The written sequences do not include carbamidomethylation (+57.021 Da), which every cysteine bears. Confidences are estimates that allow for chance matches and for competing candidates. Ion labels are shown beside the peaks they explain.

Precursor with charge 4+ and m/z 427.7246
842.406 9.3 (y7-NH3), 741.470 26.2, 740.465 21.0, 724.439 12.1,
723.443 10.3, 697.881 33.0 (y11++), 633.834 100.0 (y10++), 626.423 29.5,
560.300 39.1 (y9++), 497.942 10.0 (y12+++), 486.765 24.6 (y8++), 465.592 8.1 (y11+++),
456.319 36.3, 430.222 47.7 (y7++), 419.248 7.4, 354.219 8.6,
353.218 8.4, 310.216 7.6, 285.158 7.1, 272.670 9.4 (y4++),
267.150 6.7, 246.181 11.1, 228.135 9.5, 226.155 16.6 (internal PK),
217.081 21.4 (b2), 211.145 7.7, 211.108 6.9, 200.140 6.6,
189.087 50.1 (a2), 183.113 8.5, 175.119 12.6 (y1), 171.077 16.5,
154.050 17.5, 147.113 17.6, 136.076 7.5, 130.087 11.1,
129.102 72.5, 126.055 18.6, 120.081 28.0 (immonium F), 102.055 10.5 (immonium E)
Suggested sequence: SEPKFFLGEENRVR, probability 99%
Mods: none
Molecular formula: C76H118N22O23
Calculated monoisotopic mass: 1706.8740 Da
Share of listed intensity explained: 52%
Source protein: Cytochrome b-c1 complex subunit 2, mitochondrial (QCR2, P07257)
Location: 219-232
Order not shown by the fragments: S1-E2, G8-E10, N11-V13

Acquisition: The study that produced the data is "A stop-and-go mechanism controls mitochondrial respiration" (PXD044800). The origin of the sample is Saccharomyces cerevisiae. The sample: material: mitochondria. Proteolytic enzyme: trypsin. The spectra were recorded on Orbitrap Exploris 480.